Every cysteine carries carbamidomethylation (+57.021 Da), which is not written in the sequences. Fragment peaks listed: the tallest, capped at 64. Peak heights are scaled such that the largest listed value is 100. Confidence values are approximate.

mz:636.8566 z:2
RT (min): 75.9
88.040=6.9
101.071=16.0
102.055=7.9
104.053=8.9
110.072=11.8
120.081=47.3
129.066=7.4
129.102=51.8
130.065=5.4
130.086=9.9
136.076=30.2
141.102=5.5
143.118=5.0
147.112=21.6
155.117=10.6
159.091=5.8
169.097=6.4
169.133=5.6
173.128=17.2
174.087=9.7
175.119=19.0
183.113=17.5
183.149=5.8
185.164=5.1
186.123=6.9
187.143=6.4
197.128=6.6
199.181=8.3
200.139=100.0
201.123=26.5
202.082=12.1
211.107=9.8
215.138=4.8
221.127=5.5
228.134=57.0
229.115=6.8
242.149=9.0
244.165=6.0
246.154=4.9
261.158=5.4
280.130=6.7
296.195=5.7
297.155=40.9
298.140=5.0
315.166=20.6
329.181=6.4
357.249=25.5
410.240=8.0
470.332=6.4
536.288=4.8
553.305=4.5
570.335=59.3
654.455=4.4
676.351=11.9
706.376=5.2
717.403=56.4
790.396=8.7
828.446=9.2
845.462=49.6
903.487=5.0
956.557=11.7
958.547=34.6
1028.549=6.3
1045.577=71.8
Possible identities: {"NLSLQFPNLAR": "99%"}
Modifications: none; Monoisotopic mass: 1271.6986 Da; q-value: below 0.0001; Organism: Nasonia vitripennis
Annotation:
mz,ion
175.119,y1
246.154,y2
570.335,y5
717.403,y6
845.462,y7
958.547,y8
1045.577,y9
228.134,b2
315.166,b3
553.305,y5-NH3
1028.549,y9-NH3
211.107,b2-NH3
297.155,b3-H2O
298.140,b3-NH3
410.240,b4-H2O
200.139,a2
173.128,internal-LS-CO
183.113,internal-LS-H2O
201.123,internal-LS
242.149,internal-LQ
329.181,internal-SLQ
101.071,Q immonium
120.081,F immonium

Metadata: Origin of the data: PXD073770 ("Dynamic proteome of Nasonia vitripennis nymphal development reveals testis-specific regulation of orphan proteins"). The sample analysed here came from Nasonia vitripennis. Proteolysis: trypsin. Instrument for these spectra: Q Exactive HF.